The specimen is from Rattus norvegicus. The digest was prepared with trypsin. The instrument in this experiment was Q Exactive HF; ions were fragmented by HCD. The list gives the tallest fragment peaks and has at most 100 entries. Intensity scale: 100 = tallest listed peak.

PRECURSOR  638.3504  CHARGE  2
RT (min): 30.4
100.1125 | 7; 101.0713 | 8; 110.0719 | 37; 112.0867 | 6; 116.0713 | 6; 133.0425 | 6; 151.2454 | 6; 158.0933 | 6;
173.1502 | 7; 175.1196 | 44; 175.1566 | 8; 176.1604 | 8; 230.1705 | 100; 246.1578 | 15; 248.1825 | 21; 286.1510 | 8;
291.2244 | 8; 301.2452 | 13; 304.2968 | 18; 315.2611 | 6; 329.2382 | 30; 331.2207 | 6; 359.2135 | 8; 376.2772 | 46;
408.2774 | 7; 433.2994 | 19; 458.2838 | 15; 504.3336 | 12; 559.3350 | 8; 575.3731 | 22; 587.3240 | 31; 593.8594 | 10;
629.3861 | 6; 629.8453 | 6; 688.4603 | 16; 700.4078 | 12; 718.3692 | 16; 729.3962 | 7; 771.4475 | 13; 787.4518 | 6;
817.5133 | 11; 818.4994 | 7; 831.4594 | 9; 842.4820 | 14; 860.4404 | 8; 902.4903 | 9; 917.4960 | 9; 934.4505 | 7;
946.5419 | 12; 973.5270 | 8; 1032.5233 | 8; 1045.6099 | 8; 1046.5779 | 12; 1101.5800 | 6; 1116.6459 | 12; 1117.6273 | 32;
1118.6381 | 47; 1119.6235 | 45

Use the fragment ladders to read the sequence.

Taking the precursor at m/z 638.3504 with its charge of 2+, we get a neutral mass of 1274.686 Da.

b ions: N-terminus first, starting mass one proton (1.007):
b1 359.2135: +358.2062 = E with the terminal +229.16
b? 718.3692: +359.1557 = a gap of unknown composition
b? 831.4594: +113.0902 = L/I
b? 902.4903: +71.0309 = A
b? 973.5270: +71.0367 = A
b? 1101.5800: +128.0530 = Q
Remainder from the last b ion to MH+ minus water: 156.10 = R

Partial sequence: [+229.1629]-E[359.1557 Da]LAAQR. L = Leu or Ile.

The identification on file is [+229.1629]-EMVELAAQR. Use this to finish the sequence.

359.1557: MVE, 359.151 by calculation
The whole peptide comes to 1274.686 Da, against 1274.686 measured.

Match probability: 95%
Peaks accounted for:
101.0713  immonium Q
112.0867  immonium R-NH3
158.0933  y1-NH3
175.1196  y1
230.1705  cleaved tag
286.1510  y2-NH3
331.2207  a1
359.2135  b1
629.8453  precursor-NH3^2
718.3692  b4
831.4594  b5
902.4903  b6
917.4960  y8
973.5270  b7
1101.5800  b8